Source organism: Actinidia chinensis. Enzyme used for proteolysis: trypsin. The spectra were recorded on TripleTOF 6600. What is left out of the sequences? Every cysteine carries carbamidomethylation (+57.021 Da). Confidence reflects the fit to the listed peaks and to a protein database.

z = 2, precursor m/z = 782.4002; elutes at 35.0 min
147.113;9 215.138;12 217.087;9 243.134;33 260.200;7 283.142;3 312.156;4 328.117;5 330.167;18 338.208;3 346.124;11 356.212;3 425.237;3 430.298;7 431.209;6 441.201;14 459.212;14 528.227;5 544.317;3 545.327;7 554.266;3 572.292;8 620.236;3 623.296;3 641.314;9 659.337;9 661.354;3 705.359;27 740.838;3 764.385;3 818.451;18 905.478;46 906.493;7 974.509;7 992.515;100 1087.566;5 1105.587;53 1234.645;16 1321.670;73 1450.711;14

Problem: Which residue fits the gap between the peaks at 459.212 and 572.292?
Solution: Observed difference: 113.080. Matching residue: leucine or isoleucine (L/I). Residue mass: 113.084.

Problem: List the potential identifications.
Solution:
  IESELSSICDGILK - high, 99%

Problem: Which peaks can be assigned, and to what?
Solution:
147.113 y1+
260.200 y2+
430.298 y4+
545.327 y5+
705.359 y6+
818.451 y7+
905.478 y8+
992.515 y9+
1105.587 y10+
1234.645 y11+
1321.670 y12+
1450.711 y13+
243.134 b2+
330.167 b3+
459.212 b4+
572.292 b5+
659.337 b6+
974.509 y9-H2O+
1087.566 y10-H2O+
312.156 b3-H2O+
441.201 b4-H2O+
641.314 b6-H2O+
215.138 a2+
328.117 internal-ESE-H2O
346.124 internal-ESE

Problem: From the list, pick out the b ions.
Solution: b2, b3, b4, b5 and b6.

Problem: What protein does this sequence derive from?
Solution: 14-3-3-like protein (CEY00_Acc11668, A0A2R6R2U7), residues 97 to 110 (not unique: other genes encoding it, 2).

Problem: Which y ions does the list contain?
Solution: y1, y2, y4, y5, y6, y7, y8, y9, y10, y11, y12 and y13.

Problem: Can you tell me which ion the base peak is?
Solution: That's y9+ at m/z 992.515, in other words the last 9 residues (SSICDGILK), charge 1+.